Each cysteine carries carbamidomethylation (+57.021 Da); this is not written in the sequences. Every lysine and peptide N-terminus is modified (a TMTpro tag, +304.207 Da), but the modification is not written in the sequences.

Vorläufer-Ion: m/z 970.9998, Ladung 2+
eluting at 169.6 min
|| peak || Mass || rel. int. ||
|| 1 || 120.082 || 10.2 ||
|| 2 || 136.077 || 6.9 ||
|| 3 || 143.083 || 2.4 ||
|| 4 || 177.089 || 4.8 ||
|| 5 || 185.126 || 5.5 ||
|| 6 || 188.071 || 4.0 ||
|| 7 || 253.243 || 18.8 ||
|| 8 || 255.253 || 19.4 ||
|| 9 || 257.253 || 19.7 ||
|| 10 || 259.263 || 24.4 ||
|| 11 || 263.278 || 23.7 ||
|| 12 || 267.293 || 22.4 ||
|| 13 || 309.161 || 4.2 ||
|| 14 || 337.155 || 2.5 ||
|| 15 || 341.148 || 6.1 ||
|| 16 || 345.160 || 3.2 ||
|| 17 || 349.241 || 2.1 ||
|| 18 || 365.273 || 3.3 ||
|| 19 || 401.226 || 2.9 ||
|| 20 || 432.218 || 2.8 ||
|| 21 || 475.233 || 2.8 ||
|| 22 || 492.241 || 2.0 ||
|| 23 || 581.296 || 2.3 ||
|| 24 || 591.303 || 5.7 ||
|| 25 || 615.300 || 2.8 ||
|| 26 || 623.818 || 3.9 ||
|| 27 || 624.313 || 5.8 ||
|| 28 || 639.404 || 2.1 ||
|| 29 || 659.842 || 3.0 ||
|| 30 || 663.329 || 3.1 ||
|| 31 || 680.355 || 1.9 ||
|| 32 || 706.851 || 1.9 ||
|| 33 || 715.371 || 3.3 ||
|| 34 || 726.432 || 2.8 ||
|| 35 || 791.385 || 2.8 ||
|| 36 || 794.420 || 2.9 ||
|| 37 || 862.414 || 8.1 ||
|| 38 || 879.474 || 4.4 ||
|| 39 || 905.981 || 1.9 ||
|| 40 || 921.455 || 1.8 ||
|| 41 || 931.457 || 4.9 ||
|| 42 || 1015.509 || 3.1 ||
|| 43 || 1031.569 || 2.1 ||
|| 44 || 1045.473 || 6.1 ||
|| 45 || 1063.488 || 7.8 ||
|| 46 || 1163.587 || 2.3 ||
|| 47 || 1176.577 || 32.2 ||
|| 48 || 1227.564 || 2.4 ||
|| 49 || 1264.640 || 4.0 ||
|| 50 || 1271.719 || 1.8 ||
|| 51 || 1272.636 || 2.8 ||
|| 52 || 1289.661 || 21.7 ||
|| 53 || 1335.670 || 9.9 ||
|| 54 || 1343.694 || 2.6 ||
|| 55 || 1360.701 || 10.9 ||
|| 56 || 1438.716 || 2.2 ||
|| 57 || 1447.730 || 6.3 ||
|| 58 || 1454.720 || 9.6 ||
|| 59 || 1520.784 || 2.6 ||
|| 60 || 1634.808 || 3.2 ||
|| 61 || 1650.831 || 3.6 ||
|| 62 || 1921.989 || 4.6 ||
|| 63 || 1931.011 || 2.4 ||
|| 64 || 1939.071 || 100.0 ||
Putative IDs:
- GDADQASNILASFGLSA - 99%
Modified residues: only the fixed ones | Precursor error: +2.0 ppm | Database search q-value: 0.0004 | Measured neutral mass: 1939.985 Da | Order not shown by the fragments: G1-D4, S7-N8, F13-L15, S16-A17
Peak identities:
m/z 120.08: imm. F
m/z 177.09: y2
m/z 581.30: y6
m/z 663.33: b4
m/z 791.39: b5
m/z 862.41: b6
m/z 931.46: b7-H2O
m/z 1045.47: b8-H2O
m/z 1063.49: b8
m/z 1176.58: b9
m/z 1272.64: b10-NH3
m/z 1289.66: b10
m/z 1343.69: b11-NH3
m/z 1360.70: b11
m/z 1447.73: b12
m/z 1634.81: b14-NH3

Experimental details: The analysed material came from Cricetulus griseus. Experimental condition: run type: fraction series; strain: CHO-K1 GS; material: cells; extract: tryptic peptides, high pH reversed-phase fraction; fraction: fraction 3. Peptides were produced with trypsin as the protease. Mass spectrometer: timsTOF Pro.